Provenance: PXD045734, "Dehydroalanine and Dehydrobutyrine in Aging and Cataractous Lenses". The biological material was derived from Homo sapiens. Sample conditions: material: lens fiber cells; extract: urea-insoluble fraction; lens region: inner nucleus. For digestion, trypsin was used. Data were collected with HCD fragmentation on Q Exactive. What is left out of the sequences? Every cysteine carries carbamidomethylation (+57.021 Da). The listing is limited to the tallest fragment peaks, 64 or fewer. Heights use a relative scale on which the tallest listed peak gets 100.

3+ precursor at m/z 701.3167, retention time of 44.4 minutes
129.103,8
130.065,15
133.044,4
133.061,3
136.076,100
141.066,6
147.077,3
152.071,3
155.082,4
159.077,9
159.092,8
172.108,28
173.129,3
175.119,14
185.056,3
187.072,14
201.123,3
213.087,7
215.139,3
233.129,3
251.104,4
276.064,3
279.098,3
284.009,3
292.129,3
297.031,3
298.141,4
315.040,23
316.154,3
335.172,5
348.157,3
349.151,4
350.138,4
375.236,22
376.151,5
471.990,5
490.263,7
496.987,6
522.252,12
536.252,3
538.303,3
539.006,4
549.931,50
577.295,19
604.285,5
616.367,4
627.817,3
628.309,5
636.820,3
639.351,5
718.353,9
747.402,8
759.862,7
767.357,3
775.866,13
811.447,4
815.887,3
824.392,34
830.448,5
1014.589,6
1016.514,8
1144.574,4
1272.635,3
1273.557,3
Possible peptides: none found